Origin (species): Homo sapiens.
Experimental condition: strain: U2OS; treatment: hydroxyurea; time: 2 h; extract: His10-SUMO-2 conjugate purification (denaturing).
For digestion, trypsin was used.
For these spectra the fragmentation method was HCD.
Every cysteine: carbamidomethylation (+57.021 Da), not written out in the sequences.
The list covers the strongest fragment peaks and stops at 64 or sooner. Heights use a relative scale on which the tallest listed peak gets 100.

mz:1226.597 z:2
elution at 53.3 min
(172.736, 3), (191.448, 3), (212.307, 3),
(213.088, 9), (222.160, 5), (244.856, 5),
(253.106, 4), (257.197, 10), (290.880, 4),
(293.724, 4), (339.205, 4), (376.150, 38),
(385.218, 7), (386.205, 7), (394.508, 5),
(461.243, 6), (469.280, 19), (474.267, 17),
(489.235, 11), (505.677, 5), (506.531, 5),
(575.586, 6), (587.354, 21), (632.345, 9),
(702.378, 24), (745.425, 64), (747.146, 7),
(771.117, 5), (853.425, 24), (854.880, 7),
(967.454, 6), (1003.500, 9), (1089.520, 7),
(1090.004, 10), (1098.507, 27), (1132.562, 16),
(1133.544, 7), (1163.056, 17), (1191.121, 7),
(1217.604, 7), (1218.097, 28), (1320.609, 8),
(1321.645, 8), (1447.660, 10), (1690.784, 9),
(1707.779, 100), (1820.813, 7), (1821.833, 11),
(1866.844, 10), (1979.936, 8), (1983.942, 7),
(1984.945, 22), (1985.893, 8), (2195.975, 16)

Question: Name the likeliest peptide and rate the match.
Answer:
#1 KKPDYLPYAEDESVDDLAQQK, almost certain, 99%

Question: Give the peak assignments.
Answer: int PD (213.088); b2 (257.197); int PDY (376.150); y3-H2O (385.218); y3-NH3 (386.205); b4 (469.280); y4 (474.267); int PDYL (489.235); y5 (587.354); b5 (632.345); y6 (702.378); b6 (745.425); y9 (1003.500); b19++ (1089.520); y19-NH3++ (1090.004); y19++ (1098.507); y10 (1132.562); precursor-H2O++ (1217.604); precursor-NH3++ (1218.097); y13 (1447.660); y15 (1707.779); y17 (1983.942); y19 (2195.975)

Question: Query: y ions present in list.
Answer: y4, y5, y6, y9, y10, y13, y15, y17 and y19.

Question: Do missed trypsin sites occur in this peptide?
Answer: Missed cleavage count: 1; located after K1.

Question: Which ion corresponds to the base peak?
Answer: Assignment for m/z 1707.779: y15, i.e. the last 15 residues (PYAEDESVDDLAQQK), charge 1+.